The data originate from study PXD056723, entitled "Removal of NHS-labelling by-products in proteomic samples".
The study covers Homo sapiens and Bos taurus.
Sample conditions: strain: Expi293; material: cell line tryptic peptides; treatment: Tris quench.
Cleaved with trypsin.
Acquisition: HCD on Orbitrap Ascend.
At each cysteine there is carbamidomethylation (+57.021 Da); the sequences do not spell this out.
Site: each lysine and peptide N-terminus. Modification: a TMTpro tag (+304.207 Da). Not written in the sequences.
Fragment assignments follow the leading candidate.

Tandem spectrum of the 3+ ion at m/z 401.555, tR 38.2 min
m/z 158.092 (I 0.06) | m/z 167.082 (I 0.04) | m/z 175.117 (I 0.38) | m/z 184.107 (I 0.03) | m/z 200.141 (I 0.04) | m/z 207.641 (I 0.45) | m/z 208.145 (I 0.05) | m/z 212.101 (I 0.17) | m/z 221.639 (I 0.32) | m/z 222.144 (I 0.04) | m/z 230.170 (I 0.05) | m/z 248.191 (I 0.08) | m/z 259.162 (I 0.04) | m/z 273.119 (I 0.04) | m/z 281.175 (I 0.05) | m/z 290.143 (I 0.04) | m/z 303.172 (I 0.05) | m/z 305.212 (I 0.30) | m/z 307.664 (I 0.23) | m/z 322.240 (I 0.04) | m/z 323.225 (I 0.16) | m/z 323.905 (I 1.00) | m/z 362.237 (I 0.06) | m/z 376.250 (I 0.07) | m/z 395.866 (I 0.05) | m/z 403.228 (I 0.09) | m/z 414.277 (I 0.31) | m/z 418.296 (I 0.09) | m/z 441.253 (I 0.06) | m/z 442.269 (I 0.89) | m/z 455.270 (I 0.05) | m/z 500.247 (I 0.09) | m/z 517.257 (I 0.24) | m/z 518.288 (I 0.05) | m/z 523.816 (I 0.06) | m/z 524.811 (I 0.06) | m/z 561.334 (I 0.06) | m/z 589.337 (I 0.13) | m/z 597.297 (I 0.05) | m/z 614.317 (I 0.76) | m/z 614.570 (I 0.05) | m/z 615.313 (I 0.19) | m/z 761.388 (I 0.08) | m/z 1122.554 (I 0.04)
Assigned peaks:
y1-17	158.09
y1	175.12
int. PN-28	184.11
int. PN	212.10
b1(2+)	221.64
y2-17	273.12
y2	290.14
intact tag	305.21
y5(2+)	307.66
y3	403.23
a1	414.28
b1	442.27
y4-17	500.25
b2	589.34
y5-17	597.30
y5	614.32
y6	761.39
Proposed peptide: HFPNIDR, secure
From protein: Cytoplasmic dynein 1 heavy chain 1 (DYNC1H1, Q14204)
Measured neutral mass: 1201.643 Da
Order not shown by the fragments: P3-N4